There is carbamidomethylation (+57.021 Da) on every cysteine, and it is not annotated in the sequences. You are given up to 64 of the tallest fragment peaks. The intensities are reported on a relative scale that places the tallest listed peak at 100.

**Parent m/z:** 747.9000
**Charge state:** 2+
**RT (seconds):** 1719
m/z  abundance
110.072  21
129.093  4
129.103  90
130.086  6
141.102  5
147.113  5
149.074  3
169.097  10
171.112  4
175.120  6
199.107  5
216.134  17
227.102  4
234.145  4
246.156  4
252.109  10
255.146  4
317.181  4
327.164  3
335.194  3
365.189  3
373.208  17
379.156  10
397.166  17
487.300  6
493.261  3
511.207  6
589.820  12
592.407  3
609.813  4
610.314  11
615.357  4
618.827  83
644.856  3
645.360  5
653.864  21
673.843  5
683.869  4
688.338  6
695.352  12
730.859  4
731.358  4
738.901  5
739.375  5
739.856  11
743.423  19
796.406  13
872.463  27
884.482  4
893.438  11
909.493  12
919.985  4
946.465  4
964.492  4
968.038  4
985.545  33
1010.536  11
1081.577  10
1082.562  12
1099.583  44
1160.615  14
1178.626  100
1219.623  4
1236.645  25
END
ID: TSKPATLTTTSATSK
Confidence: 0.90
Alternative assignments: none close
Modifications: none
Error: -5.5 ppm
Intensity explained: 41%
Bond coverage: 11 of 14
From protein: BUB3-interacting and GLEBS motif-containing protein ZNF207 (ZNF207, O43670)
Residues: 348-362
Measured neutral mass: 1493.785 Da
Residues whose order the peaks leave open: T1-S2, S11-A12
Peak annotations: 147.113 y1 | 234.145 y2 | 335.194 y3 | 493.261 y5 | 695.352 y7 | 796.406 y8 | 909.493 y9 | 1010.536 y10 | 1081.577 y11 | 1178.626 y12 | 589.820 y12^2 | 653.864 y13^2 | 317.181 b3 | 1160.615 b12 | 129.103 y1-H2O | 130.086 y1-NH3 | 216.134 y2-H2O | 644.856 y13-H2O^2 | 738.901 p-H2O^2

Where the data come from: The sample was taken from Homo sapiens. MS2 fragmentation method: HCD.